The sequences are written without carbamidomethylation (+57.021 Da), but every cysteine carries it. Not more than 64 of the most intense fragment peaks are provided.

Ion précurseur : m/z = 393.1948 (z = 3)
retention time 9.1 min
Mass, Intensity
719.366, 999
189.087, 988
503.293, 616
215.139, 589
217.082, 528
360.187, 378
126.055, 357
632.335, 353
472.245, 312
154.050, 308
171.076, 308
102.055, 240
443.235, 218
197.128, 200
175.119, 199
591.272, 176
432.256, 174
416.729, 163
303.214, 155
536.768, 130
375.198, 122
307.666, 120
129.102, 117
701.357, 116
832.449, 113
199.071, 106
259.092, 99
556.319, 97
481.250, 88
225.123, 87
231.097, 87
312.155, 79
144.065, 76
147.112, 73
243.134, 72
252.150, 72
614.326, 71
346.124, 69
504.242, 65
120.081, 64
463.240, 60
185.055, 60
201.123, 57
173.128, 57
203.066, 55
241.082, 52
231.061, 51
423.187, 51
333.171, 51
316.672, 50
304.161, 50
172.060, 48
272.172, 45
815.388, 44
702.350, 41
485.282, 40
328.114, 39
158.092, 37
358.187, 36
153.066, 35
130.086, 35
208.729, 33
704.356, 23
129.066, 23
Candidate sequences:
- SEELSEAERK (prob. 0.99)
Molecular formula: C47H80N14O21; Theoretical neutral mass: 1176.5622 Da; Mass error: +0.3 ppm; Intensity explained: 71%; Taxon: Homo sapiens; Observed mass: 1176.563 Da
Assigned peaks:
147.112	y1
303.214	y2
432.256	y3
503.293	y4
252.150	y4^2
632.335	y5
316.672	y5^2
719.366	y6
360.187	y6^2
832.449	y7
416.729	y7^2
481.250	y8^2
217.082	b2
346.124	b3
129.102	y1-H2O
130.086	y1-NH3
485.282	y4-H2O
614.326	y5-H2O
307.666	y5-H2O^2
701.357	y6-H2O
472.245	y8-H2O^2
536.768	y9-H2O^2
199.071	b2-H2O
328.114	b3-H2O
189.087	a2
173.128	int LS-CO
201.123	int LS
215.139	int EL-CO
225.123	int EL-H2O
231.097	int EE-CO
241.082	int EE-H2O
243.134	int EL
259.092	int EE
102.055	imm. E

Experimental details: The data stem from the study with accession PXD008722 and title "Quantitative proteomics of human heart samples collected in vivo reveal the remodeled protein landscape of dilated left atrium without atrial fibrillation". Sample source (organism): Homo sapiens. Recorded for this sample: material: right atrium biopsy; clinical group: mitral valve regurgitation; fraction: 5. For digestion, trypsin was used. Fragmentation: HCD; instrument: Q Exactive.